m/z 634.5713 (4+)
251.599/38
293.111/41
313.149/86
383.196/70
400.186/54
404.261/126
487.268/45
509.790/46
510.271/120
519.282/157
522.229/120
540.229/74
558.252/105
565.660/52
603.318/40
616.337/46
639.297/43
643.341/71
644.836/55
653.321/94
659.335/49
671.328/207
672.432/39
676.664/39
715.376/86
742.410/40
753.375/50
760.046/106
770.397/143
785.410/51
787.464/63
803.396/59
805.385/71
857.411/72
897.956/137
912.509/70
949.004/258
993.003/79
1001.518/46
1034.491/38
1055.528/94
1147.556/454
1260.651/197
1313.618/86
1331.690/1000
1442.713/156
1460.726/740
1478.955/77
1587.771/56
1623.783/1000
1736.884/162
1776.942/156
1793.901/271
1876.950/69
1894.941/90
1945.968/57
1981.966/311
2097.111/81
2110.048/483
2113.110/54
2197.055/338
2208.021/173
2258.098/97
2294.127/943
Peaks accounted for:
- 404.261: y3+
- 519.282: y4+
- 1147.556: y9+
- 383.196: y9+++
- 1260.651: y10+
- 1331.690: y11+
- 1460.726: y12+
- 1623.783: y13+
- 1736.884: y14+
- 1793.901: y15+
- 1894.941: y16+
- 1981.966: y17+
- 2110.048: y19+
- 1055.528: y19++
- 2197.055: y20+
- 2294.127: y21+
- 1001.518: y8-NH3+
- 1442.713: y12-H2O+
- 803.396: y13-H2O++
- 1876.950: y16-H2O+
- 293.111: internal YE
- 313.149: internal PSGA
First choice: AAVPSGASTGIYEALELRDN[+0.9840]DKTR - 0.90
Formula: C107H175N31O40
Calculated mass: 2534.2613 Da
Error: -2.0 ppm
Share of listed intensity explained: 67%
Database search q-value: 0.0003
Protein: Alpha-enolase (ENO1, P06733)
Location: 33-56
Observed mass: 2534.256 Da
Order not fixed by the main ion series: A1-V3, G6-A7, E16-N20, K22-R24

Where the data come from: The sample was prepared from Homo sapiens. Sample details: material: esophageal biopsy. The protein sample was treated with trypsin for digestion. Data acquired on timsTOF Pro 2.